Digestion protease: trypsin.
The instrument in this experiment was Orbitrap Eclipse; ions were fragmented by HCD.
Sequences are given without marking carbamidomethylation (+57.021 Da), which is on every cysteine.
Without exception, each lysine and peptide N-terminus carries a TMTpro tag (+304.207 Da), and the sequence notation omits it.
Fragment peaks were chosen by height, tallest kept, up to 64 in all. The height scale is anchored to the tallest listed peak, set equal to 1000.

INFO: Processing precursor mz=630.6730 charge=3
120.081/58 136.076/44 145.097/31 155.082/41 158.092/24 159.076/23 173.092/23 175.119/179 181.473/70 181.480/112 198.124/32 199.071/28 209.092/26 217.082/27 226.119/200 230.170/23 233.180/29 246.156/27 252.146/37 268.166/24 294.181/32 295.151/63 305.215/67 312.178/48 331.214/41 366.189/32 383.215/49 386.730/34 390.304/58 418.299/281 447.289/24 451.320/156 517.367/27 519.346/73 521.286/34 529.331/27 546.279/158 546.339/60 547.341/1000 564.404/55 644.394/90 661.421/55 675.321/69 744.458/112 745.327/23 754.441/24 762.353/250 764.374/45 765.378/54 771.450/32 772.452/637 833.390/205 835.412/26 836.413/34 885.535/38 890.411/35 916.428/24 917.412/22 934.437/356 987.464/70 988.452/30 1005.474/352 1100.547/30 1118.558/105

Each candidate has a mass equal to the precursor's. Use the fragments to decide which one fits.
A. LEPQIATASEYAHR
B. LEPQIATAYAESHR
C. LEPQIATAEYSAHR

Answer: A, LEPQIATASEYAHR.

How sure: 99%
Fragment ions: y1 (175.12), y2 (312.18), y3 (383.22), y4 (546.28), y5 (675.32), y6 (762.35), y7 (833.39), y8 (934.44), y9 (1005.47), y10 (1118.56), b1 (418.30), b2 (547.34), b3 (644.39), b4 (772.45), b5 (885.54), y1-17 (158.09), y2-17 (295.15), y3-17 (366.19), y6-17 (745.33), y8-18 (916.43), y8-17 (917.41), y9-18 (987.46), y9-17 (988.45), y10-18 (1100.55), b2-18 (529.33), b4-18 (754.44), a1 (390.30), a2 (519.35), a4 (744.46), internal AT-28 (145.10), internal AT-18 (155.08), internal AS (159.08), internal AT (173.09), internal PQ-28 (198.12), internal SE-18 (199.07), internal SE (217.08), internal PQ (226.12), Y immonium (136.08), tag ion (305.22)